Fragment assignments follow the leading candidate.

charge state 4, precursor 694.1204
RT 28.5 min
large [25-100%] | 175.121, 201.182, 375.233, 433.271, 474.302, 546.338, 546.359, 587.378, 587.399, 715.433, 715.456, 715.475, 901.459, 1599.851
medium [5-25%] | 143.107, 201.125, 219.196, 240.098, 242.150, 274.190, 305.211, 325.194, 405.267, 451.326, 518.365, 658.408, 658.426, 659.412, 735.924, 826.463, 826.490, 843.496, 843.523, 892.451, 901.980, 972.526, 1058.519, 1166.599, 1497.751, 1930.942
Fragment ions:
mz,ion
175.121,y1 +R
274.190,y2 +V
375.233,y3 +T
474.302,y4 +V
587.378,y5 +I
658.426,y6 +A
715.456,y7 +G
843.496,y8 +Q
433.271,b1 +[iTRAQ8plex]-Q
546.359,b2 +I
735.924,b10^2
1599.851,b11 +E
901.459,b13^2 +SD
1930.942,b14 +E
1058.519,b16^2 +QG
826.490,y8-NH3
892.451,b13-H2O^2
518.365,a2
242.150,LQ internal
305.211,tag ion
Candidates:
- [iTRAQ8plex]-QILQNLRGENESDEQGAIVTVR - fairly high, 90%
- [iTRAQ8plex]-QIVQNLRGENESEEQGAIVTVR - very low, 10%
Modifications: an iTRAQ 8-plex tag on the N-terminus; Calculated monoisotopic mass: 2772.4673 Da; Matched intensity: 59%; Cleavages seen: 13 of 21; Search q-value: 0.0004; Observed mass: 2772.452 Da; Order not shown by the fragments: L3-N10, S12-D13

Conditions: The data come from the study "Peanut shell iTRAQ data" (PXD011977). Sample species: Arachis hypogaea. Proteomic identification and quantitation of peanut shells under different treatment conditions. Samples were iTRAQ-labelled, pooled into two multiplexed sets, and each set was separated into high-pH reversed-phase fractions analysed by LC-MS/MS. The digesting enzyme was trypsin. MS used: TripleTOF 5600.